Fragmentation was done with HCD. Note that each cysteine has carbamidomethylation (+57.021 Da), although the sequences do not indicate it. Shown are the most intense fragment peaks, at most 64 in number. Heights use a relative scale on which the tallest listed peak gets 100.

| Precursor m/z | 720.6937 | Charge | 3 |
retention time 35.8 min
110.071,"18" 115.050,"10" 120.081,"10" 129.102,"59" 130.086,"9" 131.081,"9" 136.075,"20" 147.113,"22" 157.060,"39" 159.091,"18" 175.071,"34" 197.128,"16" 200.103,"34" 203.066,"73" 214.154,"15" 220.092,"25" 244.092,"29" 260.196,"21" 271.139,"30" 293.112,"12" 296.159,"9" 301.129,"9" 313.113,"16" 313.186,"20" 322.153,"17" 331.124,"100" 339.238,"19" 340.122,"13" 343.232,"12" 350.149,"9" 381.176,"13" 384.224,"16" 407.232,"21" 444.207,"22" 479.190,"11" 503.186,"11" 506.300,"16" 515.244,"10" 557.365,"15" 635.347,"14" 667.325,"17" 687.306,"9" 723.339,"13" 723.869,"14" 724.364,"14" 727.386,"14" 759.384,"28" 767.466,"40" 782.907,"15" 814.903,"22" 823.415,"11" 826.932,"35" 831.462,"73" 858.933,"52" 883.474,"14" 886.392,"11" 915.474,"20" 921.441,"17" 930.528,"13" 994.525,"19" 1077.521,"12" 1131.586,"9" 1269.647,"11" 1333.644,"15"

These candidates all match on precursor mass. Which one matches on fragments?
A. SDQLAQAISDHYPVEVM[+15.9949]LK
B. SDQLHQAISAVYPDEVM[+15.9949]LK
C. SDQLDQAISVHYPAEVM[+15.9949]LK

Option: A; peptide: SDQLAQAISDHYPVEVM[+15.9949]LK. Matched b and y ions: 19 for A, 10 for B and 11 for C.

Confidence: 0.99
Ions assigned: 147.113 y1 | 260.196 y2 | 407.232 y3 | 506.300 y4 | 635.347 y5 | 831.462 y7 | 994.525 y8 | 1131.586 y9 | 1333.644 y11 | 667.325 y11++ | 723.869 y12++ | 759.384 y13++ | 823.415 y14++ | 858.933 y15++ | 915.474 y16++ | 203.066 b2 | 331.124 b3 | 444.207 b4 | 515.244 b5 | 129.102 y1-H2O | 130.086 y1-NH3 | 343.232 y3-CH4SO | 767.466 y7-CH4SO | 930.528 y8-CH4SO | 1269.647 y11-CH4SO | 727.386 y13-CH4SO++ | 814.903 y14-NH3++ | 826.932 y15-CH4SO++ | 883.474 y16-CH4SO++ | 313.113 b3-H2O | 175.071 a2 | 197.128 PV internal | 200.103 AQ internal | 244.092 DQ internal | 271.139 AQA internal | 301.129 HY internal | 313.186 QLA internal | 340.122 SDH internal | 384.224 LAQA internal | 503.186 SDHY internal | 110.071 imm(H) | 136.075 imm(Y) | 724.364 y12++ isotope